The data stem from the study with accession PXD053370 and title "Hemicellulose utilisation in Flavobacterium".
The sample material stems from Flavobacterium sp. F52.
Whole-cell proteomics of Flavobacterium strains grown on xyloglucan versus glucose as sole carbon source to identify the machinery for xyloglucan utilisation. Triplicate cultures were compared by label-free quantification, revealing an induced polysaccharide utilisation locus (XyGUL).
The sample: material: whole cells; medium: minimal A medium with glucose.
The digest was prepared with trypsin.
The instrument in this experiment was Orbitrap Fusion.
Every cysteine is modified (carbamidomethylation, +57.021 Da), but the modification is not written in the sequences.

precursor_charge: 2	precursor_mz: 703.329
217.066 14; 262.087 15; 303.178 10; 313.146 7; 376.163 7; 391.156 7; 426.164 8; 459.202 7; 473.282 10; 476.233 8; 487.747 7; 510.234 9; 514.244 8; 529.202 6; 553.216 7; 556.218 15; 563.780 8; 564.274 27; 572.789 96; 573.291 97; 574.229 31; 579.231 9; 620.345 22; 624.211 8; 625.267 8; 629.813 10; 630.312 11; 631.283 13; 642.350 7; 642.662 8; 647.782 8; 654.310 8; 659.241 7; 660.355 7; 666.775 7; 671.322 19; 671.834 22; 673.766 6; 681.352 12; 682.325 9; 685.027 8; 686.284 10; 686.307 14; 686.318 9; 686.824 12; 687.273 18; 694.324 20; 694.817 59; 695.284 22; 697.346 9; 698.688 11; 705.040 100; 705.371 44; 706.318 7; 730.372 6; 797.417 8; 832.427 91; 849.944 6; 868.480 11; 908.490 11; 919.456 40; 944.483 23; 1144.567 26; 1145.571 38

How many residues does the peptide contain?
The peptide has 12 residues.

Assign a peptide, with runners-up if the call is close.
M(+15.99)NPQSPDFGIQR, very high, 99%

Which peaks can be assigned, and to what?
262.087 b2 | 303.178 y2 | 473.282 y4 | 556.218 b5-H2O | 563.780 y10-H2O++ | 564.274 y10-NH3++ | 572.789 y10++ | 573.291 y10++ 13C | 574.229 b5 | 620.345 y5 | 629.813 y11++ | 630.312 y11++ 13C | 694.324 prec-H2O++ | 694.817 prec-NH3++ | 832.427 y7 | 919.456 y8 | 1144.567 y10

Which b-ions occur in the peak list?
b2 and b5.

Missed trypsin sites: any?
No, none.

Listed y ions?
y2, y4, y5, y7, y8, y10 and y11.

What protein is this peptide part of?
Lon protease (lon, A0ABY0LMJ4, Flavobacterium anhuiense), residues 315 to 326; number of other genes with the same peptide: 1.